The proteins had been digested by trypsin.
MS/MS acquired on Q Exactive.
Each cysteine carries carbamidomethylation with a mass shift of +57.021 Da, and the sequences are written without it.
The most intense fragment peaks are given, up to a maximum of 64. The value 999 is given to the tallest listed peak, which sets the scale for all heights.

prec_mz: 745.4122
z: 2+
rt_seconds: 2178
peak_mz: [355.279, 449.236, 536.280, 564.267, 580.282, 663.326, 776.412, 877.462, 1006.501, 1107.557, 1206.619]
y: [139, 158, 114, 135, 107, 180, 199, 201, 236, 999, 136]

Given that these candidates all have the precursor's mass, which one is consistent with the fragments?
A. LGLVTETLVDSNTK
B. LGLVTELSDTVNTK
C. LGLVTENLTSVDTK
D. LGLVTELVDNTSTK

Chosen: A (LGLVTETLVDSNTK). Matched fragment ions of the b and y series: 8 for A, 4 for B, 4 for C and 4 for D.

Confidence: 0.99
Fragment annotation: [(449.236, "y4"), (564.267, "y5 +D"), (663.326, "y6 +V"), (776.412, "y7 +L"), (877.462, "y8 +T"), (1006.501, "y9 +E"), (1107.557, "y10 +T"), (1206.619, "y11 +V")]